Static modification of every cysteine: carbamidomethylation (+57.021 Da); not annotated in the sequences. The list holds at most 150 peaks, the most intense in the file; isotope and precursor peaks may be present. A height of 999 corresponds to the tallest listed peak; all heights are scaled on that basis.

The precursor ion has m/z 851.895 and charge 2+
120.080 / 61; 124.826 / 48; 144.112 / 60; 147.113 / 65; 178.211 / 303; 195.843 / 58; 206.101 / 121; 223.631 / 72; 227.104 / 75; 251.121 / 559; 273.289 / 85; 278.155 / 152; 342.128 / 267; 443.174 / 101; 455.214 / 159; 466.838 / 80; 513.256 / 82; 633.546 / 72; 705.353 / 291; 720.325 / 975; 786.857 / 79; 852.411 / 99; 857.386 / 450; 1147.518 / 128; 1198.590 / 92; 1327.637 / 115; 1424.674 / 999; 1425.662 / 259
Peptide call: MFPEDLLHPTEDMK
Conf.: secure
Elemental formula: C75H115N17O24S2
Bonds covered: 7 of 13
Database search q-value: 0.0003
From protein: Sortilin-related receptor (LOC113495973, A0A7E5VR08)
Position in protein: 2201-2214
Species: Trichoplusia ni
Ion assignments:
1424.674,y12
720.325,y6
251.121,a2
857.386,y7
455.214,PEDL internal
278.155,y2
1327.637,y11
1198.590,y10
227.104,PE internal
147.113,y1
120.080,immonium F

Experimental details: The study's record names Spodoptera frugiperda and Trichoplusia ni. Proteins were digested with trypsin. Fragment m/z values are singly charged equivalents where a charge could be assigned, and as recorded otherwise.